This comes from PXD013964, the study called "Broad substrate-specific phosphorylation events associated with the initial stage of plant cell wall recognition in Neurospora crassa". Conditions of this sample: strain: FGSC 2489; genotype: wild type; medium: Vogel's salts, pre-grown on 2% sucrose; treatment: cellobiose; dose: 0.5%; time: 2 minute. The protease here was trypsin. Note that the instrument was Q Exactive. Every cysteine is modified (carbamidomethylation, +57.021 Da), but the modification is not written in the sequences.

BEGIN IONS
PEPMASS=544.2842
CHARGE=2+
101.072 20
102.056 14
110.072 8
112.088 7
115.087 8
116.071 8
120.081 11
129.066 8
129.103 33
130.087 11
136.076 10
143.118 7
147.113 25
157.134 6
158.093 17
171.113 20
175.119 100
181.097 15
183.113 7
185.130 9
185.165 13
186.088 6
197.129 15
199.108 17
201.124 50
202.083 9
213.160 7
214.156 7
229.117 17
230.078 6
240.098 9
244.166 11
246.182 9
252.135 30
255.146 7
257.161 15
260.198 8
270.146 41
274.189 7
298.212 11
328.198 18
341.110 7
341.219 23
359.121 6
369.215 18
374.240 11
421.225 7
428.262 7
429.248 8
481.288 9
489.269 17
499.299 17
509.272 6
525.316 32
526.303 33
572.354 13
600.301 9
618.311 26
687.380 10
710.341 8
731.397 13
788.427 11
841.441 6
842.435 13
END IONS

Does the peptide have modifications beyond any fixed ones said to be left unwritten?
No, nothing to report.

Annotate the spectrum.
* 147.113 = y1 +K
* 260.198 = y2 +L
* 374.240 = y3 +N
* 489.269 = y4 +D
* 618.311 = y5 +E
* 731.397 = y6 +I
* 229.117 = b2 +VE
* 129.103 = y1-H2O
* 130.087 = y1-NH3
* 600.301 = y5-H2O
* 841.441 = y7-H2O
* 842.435 = y7-NH3
* 421.225 = y7-H2O²⁺
* 201.124 = a2
* 341.110 = EDN-H2O internal
* 359.121 = EDN internal
* 101.072 = Q immonium
* 102.056 = E immonium

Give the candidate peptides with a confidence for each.
VEQIEDNLK, probability 99%

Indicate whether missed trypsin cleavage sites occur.
None.

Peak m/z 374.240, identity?
The peak at m/z 374.240 belongs to y3, i.e. the last 3 residues (NLK), charge 1+.

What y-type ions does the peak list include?
y1, y2, y3, y4, y5 and y6.